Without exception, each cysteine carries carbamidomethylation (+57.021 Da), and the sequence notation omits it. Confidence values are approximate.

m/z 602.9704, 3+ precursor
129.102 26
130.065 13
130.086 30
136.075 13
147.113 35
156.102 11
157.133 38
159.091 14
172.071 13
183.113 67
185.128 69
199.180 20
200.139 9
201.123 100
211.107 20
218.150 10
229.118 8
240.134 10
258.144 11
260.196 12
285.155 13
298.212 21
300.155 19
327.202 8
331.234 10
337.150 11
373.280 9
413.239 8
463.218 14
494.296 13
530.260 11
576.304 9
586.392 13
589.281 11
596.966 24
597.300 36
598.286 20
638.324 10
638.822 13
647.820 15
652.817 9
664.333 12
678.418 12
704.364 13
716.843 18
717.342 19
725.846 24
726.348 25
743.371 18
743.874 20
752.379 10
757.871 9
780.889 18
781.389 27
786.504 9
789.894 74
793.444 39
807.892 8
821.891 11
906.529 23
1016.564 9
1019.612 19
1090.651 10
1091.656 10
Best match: EVGNIVPVISIEGWEK with a calcium ion in place of two protons (+37.947 Da); the site is not settled, less likely, 25%; SIGSTDDWNRATEILK isolated at M+1, less likely, 15%
Different peptides fit this precursor.
Neutral mass: 1805.889 Da
What each peak is (best match): 129.102: y(1)-H2O | 130.086: y(1)-NH3 | 147.113: y(1) | 159.091: W immonium | 201.123: a(2) | 211.107: b(2)-H2O | 229.118: b(2) | 258.144: a(3) | 285.155: internal GNI | 327.202: internal NIV | 589.281: y(10)-H2O^2 | 596.966: precursor-H2O^3 | 597.300: precursor-H2O^3 13C | 598.286: y(10)^2 | 647.820: y(11)^2 | 704.364: y(12)^2 | 752.379: y(13)-H2O^2 | 780.889: y(14)-H2O^2 | 781.389: y(14)-H2O^2 13C | 789.894: y(14)^2

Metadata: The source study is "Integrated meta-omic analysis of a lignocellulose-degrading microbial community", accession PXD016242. Sample details: organism: SEM1b microbial consortium (Ruminiclostridium thermocellum, Coprothermobacter proteolyticus, Methanothermobacter thermautotrophicus and others); material: cells from culture; medium: spruce cellulose medium; time: 18 h. Protein digestion was performed with trypsin. Recorded with HCD fragmentation (instrument: Q Exactive).